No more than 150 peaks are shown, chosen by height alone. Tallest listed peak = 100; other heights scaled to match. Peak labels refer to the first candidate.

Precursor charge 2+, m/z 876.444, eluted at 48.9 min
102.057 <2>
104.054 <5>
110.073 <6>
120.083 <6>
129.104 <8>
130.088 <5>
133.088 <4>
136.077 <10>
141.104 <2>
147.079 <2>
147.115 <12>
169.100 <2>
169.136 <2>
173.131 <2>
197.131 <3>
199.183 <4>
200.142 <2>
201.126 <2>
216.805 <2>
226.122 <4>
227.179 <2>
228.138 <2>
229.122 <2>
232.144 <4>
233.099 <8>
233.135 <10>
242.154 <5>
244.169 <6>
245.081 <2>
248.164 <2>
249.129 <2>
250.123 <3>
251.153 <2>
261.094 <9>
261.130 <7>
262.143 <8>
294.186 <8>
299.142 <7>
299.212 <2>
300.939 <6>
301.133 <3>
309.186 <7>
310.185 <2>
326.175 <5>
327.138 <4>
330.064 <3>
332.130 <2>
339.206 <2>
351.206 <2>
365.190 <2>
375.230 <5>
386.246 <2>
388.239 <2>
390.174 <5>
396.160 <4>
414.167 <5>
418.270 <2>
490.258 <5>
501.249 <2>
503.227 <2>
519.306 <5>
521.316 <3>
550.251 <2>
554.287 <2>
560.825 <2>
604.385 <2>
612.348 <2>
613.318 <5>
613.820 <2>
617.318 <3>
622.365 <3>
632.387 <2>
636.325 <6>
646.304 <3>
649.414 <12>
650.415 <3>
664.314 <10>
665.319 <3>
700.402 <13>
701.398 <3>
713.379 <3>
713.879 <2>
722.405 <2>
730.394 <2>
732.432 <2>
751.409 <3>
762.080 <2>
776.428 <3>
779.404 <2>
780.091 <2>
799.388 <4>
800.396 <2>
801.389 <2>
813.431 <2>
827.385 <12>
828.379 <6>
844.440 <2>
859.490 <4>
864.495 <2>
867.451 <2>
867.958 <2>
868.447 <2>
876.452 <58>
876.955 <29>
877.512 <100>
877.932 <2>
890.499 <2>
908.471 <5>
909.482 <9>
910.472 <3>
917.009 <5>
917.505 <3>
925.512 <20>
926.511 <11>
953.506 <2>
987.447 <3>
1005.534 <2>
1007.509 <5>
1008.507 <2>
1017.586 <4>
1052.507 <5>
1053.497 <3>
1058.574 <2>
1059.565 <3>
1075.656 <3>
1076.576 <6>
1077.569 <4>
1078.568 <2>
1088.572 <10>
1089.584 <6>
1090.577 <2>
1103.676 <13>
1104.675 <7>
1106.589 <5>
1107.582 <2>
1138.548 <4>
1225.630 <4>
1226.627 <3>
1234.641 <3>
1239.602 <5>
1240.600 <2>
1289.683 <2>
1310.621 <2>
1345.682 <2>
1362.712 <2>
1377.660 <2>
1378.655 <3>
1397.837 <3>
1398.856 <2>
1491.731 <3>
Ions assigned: 147.115 y1; 262.143 y2; 375.230 y3; 490.258 y4; 700.402 y6; 925.512 y8; 1088.572 y9; 1225.630 y10; 613.318 y10^2; 713.379 y12^2; 327.138 b2; 414.167 b3; 664.314 b5; 827.385 b6; 1052.507 b8; 1377.660 b11; 129.104 y1-H2O; 130.088 y1-NH3; 908.471 y8-NH3; 396.160 b3-H2O; 646.304 b5-H2O; 299.142 a2; 636.325 a5; 799.388 a6; 867.451 prec-H2O^2; 326.175 internal PLD; 339.206 internal QPL; 501.249 internal YSLH; 554.287 internal PLDID; 110.073 immonium H; 136.077 immonium Y; 613.820 y10^2 M+1; 665.319 b5 M+1; 701.398 y6 M+1; 713.879 y12^2 M+1; 800.396 a6 M+1; 867.958 prec-H2O^2 M+1; 926.511 y8 M+1; 1089.584 y9 M+1; 1226.627 y10 M+1; 1378.655 b11 M+1
Assignment: YYSLHYPQPLDIDK (99%)
Formula: C83H118N18O24
Bond coverage: 10 of 13
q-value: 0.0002
Measured neutral mass: 1750.873 Da
Order taken from the database: P7-Q8, P9-L10

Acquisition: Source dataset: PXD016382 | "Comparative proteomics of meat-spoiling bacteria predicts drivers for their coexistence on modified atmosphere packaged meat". Recorded for this sample: material: bacterial cells; medium: meat simulation medium; time: exponential growth phase. Proteins were digested with trypsin. How were the spectra acquired? On Q Exactive HF-X, using HCD.